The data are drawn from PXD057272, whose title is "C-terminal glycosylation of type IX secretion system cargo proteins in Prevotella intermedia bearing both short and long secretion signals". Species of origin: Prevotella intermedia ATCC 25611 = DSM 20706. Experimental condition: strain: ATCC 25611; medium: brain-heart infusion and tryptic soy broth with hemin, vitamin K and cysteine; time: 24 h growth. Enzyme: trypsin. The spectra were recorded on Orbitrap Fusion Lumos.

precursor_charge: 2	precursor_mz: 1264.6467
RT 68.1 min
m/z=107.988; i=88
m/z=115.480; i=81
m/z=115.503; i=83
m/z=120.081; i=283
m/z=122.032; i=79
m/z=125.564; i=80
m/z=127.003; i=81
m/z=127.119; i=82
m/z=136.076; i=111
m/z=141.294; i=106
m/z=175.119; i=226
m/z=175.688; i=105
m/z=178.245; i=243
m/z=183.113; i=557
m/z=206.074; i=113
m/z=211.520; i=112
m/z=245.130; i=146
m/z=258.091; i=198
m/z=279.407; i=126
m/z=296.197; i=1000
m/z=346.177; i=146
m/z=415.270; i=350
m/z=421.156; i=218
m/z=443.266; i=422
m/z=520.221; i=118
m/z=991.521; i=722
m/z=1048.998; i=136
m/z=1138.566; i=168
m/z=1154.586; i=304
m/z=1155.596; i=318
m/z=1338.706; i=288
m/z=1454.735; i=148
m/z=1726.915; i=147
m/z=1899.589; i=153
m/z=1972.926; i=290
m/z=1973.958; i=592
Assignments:
- y1 +R, 175.119
- y9, 991.521
- y10 +Y, 1154.586
- y12 +AL, 1338.706
- b2 +[+26.0157]-VG, 183.113
- b3 +L, 296.197
- b4 +F, 443.266
- a4, 415.270
- internal PC[+57.0215], 258.091
- internal PC[+57.0215]Y, 421.156
- internal PC[+57.0215]YV, 520.221
- imm F, 120.081
- imm Y, 136.076
- y10 M+1, 1155.596
Suggested sequence: [+26.0157]-VGLFIPC[+57.0215]YVDALYPEVGVATYR, probability 40%
Neutral mass: 2527.279 Da